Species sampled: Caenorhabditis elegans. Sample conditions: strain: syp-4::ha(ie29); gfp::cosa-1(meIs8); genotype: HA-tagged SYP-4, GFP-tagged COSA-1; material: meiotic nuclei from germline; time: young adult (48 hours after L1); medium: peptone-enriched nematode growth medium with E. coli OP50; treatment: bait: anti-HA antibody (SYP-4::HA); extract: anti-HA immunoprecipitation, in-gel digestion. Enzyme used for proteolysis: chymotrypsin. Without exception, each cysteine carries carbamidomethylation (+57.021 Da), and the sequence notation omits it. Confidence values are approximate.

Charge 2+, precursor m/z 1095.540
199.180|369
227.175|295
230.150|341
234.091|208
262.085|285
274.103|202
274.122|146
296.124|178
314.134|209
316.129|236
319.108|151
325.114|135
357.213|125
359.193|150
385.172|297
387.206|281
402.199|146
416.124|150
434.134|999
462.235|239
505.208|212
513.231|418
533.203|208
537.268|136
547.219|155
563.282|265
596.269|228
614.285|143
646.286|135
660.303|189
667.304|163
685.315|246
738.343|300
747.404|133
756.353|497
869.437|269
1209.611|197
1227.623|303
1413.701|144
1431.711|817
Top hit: LLCTGDVPSEAQTAAITKEW [fairly confident, 90%]
PTMs: only the fixed ones; Formula: C95H152N24O33S; Calculated mass: 2189.0674 Da; Intensity explained: 55%; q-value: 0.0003; Organism: Caenorhabditis elegans; Neutral mass: 2189.065 Da; Order taken from the database: T4-D6, P8-A14, A15-I16, K18-W20
Explained peaks: {"199.18": "a2", "227.18": "b2", "274.10": "int. TGD", "296.12": "int. PSE-18", "314.13": "int. PSE", "316.13": "y2-18", "319.11": "int. CTG", "357.21": "int. TAAI", "359.19": "int. TKE", "385.17": "int. PSEA", "387.21": "b3", "434.13": "int. CTGD", "462.24": "y3", "513.23": "int. PSEAQ", "563.28": "y4", "660.30": "b6", "747.40": "y6", "1413.70": "y13-18", "1431.71": "y13"}